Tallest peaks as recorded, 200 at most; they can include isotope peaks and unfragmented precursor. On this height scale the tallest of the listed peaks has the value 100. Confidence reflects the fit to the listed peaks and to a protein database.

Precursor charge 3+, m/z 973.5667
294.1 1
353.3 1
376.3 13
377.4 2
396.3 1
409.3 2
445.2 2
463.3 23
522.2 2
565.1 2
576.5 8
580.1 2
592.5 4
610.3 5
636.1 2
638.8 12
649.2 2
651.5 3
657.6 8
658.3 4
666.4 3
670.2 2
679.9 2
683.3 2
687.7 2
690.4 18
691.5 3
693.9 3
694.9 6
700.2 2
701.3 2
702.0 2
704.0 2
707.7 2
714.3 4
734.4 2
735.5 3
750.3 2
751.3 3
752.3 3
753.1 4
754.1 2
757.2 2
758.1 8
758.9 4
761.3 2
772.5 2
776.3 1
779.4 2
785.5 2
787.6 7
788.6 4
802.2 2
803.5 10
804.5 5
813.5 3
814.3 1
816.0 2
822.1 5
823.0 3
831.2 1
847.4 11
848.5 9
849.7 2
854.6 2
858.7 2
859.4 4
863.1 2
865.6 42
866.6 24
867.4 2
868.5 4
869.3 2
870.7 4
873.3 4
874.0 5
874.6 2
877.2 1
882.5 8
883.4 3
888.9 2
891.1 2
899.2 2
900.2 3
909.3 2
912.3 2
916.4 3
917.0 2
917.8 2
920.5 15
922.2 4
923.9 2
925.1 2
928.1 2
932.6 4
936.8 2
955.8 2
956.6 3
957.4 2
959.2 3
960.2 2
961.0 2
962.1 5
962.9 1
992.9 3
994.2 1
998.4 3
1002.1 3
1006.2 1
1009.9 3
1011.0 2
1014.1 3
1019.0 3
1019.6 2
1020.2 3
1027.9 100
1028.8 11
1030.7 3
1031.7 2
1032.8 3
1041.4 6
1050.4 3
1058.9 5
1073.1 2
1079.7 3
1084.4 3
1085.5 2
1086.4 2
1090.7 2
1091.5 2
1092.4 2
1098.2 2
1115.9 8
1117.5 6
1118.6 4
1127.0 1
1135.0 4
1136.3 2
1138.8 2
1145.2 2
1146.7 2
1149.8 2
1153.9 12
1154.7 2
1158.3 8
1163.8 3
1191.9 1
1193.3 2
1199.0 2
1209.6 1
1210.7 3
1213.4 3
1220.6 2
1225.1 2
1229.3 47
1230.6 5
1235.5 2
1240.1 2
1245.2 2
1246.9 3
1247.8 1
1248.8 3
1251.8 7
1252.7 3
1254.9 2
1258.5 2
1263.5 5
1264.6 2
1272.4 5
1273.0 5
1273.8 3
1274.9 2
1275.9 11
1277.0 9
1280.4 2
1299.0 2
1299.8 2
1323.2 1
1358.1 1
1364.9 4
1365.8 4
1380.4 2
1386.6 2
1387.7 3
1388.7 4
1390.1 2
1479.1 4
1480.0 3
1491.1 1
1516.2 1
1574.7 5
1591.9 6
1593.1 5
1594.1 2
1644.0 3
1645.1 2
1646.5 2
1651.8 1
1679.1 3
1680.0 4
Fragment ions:
- 376.3: y1 +K[+229.1629]
- 463.3: y2 +S
- 576.5: y3 +L
- 690.4: y4 +N
- 803.5: y5 +I
- 1079.7: y7 +YL
- 1275.9: y9 +PV
- 638.8: y9++
- 1027.9: y16++
- 651.5: b7
- 865.6: b9 +TL
- 1644.0: b16
- 920.5: b18++ +PV
- 847.4: b9-H2O
- 377.4: y1 13C
- 691.5: y4 13C
- 804.5: y5 13C
- 866.6: b9 13C
- 1277.0: y9 13C
- 1645.1: b16 13C
Top hit: AAIPVAQTLPPVDEQLPVYLINLSK[+229.1629] (confidence 99%)
Modifications: a TMT 6/10/11-plex tag on K25
Bond coverage: 9 of 24
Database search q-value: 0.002
Source protein: ornithine decarboxylase (PAPYR_3716, A0ABQ8UPN6)
Stretches of unproven order: A1-Q7, T8-L9, P10-L16, P17-V18, Y19-L20

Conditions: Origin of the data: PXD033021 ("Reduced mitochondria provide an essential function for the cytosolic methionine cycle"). Sample: Paratrimastix pyriformis. Sample conditions: material: cells; tmt channels: differential centrifugation subcellular fractions (LOPIT). The peptides come from proteins digested with trypsin. Precursors were fragmented using CID; instrument: Orbitrap Fusion. Fragment tolerance: 0.5 m/z.